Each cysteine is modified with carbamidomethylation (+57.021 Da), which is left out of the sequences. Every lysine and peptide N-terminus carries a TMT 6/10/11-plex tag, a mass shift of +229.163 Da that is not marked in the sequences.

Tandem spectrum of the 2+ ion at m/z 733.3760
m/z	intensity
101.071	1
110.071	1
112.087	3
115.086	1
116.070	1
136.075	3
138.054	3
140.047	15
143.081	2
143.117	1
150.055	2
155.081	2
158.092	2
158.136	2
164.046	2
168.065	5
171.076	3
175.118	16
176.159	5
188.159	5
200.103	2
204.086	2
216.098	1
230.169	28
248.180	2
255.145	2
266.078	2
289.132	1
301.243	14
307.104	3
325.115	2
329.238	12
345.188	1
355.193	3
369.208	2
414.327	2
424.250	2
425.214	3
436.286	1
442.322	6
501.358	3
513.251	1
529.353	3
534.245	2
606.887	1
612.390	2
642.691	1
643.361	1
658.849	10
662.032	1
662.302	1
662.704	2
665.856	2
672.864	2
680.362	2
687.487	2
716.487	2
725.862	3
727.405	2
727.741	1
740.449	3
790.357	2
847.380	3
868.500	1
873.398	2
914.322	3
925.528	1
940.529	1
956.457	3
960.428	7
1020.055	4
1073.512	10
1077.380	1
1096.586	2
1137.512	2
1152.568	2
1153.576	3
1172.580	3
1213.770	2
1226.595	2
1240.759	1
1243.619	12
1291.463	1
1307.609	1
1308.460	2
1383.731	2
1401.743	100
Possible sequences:
- VISM(ox)QQGGNMR, almost certain
PTMs: oxidation on M4
Calculated mass: 1464.7380 Da
Mass error: -0.4 ppm
Intensity explained: 32%
Bond coverage: 7 of 10
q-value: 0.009
Neutral mass: 1464.737 Da
Residues whose order the peaks leave open: G7-M10
Assignments: 175.118 = y1 +R, 534.245 = y5, 662.302 = y6 +Q, 790.357 = y7 +Q, 1137.512 = y10 +ISM(ox), 329.238 = b1 +V, 442.322 = b2 +I, 529.353 = b3 +S, 158.092 = y1-NH3, 289.132 = y2-NH3, 873.398 = y8-CH4SO, 960.428 = y9-CH4SO, 1073.512 = y10-CH4SO, 612.390 = b4-CH4SO, 740.449 = b5-CH4SO, 925.528 = b7-CH4SO, 1096.586 = b9-CH4SO, 301.243 = a1, 414.327 = a2, 501.358 = a3, 101.071 = Q immonium, 112.087 = R-NH3 immonium, 230.169 = tag ion

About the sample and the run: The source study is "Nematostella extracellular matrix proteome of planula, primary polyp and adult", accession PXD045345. The sample material stems from Nematostella vectensis. The peptides come from proteins digested with trypsin. Instrument for these spectra: Q Exactive.